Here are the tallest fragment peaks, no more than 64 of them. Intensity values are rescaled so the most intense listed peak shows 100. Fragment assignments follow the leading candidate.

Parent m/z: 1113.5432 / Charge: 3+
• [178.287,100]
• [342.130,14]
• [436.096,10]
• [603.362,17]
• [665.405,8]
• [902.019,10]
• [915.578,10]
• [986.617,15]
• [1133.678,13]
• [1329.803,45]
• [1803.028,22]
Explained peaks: 603.362 is y5, 915.578 is y8 +ALK, 986.617 is y9 +A, 1133.678 is y10 +F, 1329.803 is y12 +PV, 665.405 is y12++, 1803.028 is y17, 902.019 is y17++, 342.130 is internal-PED, 436.096 is internal-C(cam)DC(cam)
Call: DGTPEDLC(cam)DC(cam)PLYPASFAPVFAALKPFIAR (0.60)
Precursor neutral mass: 3337.608 Da

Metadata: Taxon: Escherichia coli. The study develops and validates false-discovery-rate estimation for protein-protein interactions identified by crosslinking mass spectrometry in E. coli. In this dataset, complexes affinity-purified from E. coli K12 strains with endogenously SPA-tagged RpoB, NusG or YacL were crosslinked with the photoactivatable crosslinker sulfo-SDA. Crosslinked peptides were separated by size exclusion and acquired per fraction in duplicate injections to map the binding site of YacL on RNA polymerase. Sample details: run type: fraction series; strain: K12; material: affinity pull-down eluate from cell lysate; genotype: SPA-tagged nusG; treatment: anti-FLAG pull-down, bait NusG; extract: sulfo-SDA crosslinked tryptic peptides, peptide size exclusion fraction; fraction: SEC fraction 06. The protein sample was treated with trypsin for digestion. Acquisition instrument: Orbitrap Fusion Lumos.